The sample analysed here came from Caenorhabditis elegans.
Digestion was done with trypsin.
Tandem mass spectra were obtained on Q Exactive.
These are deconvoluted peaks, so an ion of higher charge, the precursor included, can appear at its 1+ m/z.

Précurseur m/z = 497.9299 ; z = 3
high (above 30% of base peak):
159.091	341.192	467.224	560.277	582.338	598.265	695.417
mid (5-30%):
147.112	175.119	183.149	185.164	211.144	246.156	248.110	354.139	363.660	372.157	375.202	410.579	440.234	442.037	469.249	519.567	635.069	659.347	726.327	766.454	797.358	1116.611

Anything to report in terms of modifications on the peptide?
Nope.

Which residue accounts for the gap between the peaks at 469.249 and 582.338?
Spacing 113.089 -> leucine or isoleucine (L/I), residue mass 113.084.

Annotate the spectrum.
147.11	y1 +K
341.19	y3 +HG
469.25	y4 +Q
582.34	y5 +I
695.42	y6 +I
766.45	y7 +A
354.14	b3 +HTD
467.22	b4 +L
598.27	b5 +M
726.33	b6 +Q
363.66	b6(2+)
797.36	b7 +A

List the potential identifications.
HTDLMQAIIQHGK (99%)

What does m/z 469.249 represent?
The annotation at m/z 469.249 is y4, which stands for the last 4 residues (QHGK), charge 1+.